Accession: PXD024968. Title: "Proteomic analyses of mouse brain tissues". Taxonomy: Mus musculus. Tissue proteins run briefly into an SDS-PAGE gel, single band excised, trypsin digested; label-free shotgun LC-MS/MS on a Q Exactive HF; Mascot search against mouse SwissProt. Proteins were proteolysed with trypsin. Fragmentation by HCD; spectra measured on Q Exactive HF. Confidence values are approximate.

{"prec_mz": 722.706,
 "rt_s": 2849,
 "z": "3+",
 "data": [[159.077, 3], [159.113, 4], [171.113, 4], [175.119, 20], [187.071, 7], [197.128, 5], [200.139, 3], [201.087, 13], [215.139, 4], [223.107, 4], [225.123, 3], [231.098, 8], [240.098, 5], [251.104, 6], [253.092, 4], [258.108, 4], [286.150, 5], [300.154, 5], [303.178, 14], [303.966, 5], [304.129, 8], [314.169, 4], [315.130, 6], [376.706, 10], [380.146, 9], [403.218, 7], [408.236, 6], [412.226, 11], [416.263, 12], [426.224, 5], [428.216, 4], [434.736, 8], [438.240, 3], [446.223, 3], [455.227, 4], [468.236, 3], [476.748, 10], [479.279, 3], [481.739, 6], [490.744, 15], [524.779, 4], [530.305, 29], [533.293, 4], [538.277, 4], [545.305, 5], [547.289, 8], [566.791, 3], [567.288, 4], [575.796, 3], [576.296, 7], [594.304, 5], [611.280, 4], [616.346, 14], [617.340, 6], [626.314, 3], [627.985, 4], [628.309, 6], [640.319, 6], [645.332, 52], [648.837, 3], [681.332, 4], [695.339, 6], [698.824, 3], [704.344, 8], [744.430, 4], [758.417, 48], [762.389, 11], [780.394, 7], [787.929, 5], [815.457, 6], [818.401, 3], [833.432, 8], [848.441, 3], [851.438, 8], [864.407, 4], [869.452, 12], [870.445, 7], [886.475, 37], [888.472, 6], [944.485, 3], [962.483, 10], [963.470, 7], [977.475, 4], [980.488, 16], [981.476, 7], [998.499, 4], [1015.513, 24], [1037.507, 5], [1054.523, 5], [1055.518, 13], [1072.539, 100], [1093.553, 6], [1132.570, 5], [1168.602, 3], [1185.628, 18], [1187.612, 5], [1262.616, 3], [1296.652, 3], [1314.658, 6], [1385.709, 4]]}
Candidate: KKHADTVAELGEQIDNLQR as its M+1 isotope
Estimated confidence: moderate, 70%
Next best: none in contention
Measured neutral mass: 2165.096 Da (M+1 peak)
Fragment matches:
- int AD-CO, 159.077
- int VA, 171.113
- y1, 175.119
- int AD, 187.071
- int AE, 201.087
- int EQ-H2O, 240.098
- int EQ, 258.108
- y2-NH3, 286.150
- int VAE, 300.154
- y2, 303.178
- int AEL, 314.169
- int GEQ, 315.130
- y3, 416.263
- int LGEQ, 428.216
- y7-H2O 2+, 434.736
- y4, 530.305
- y5-NH3, 628.309
- y5, 645.332
- y11-H2O 2+, 648.837
- y6, 758.417
- y7-NH3, 869.452
- y7, 886.475
- y8-NH3, 998.499
- y8, 1015.513
- y9-H2O, 1054.523
- y9-NH3, 1055.518
- y9, 1072.539
- y10-NH3, 1168.602
- y10, 1185.628
- y11-H2O, 1296.652
- y11, 1314.658
- y12, 1385.709